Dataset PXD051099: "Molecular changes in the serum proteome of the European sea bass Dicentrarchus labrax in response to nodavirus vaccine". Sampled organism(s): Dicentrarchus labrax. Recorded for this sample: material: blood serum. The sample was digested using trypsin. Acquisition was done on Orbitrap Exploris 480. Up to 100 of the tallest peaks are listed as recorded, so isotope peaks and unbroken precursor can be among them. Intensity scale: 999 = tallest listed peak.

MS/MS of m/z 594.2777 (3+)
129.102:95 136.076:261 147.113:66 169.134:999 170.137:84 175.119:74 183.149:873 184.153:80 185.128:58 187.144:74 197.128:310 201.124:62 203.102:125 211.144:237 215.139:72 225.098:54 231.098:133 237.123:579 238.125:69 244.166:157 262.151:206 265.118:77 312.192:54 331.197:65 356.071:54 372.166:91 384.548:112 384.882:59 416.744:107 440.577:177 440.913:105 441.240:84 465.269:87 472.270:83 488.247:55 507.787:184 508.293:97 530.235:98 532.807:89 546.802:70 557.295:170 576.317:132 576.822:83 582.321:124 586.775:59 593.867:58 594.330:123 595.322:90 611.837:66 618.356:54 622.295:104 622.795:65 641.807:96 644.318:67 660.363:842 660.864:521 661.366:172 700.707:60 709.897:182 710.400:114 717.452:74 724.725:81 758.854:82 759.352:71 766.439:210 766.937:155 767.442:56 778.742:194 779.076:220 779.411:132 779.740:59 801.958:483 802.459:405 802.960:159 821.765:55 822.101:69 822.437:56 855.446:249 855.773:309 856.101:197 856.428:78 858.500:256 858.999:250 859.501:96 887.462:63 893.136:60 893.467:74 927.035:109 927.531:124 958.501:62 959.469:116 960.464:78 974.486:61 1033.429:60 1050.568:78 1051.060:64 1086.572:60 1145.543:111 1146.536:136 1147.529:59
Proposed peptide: TYFSHWSDLSPESPK
Confidence in the match: 0.99
Next best: none close
Molecular formula: C82H113N19O26
Calculated mass: 1779.8104 Da
Precursor mass error: +0.5 ppm
Protein match: Globin domain-containing protein (LOC127357144, A0A8P4KH56)
Position in protein: 42-56
Order not fixed by the main ion series: T1-Y2, F3-S4, S7-L9, P11-E12
Fragment matches: 129.102: y1-H2O, 136.076: Imm-Y, 147.113: y1, 237.123: a2, 238.125: a2 13C, 244.166: y2, 265.118: b2, 331.197: y3, 557.295: y5, 641.807: y11(2+), 644.318: y6, 758.854: y13(2+), 759.352: y13(2+) 13C, 959.469: y9, 960.464: y9 13C, 1145.543: y10, 1146.536: y10 13C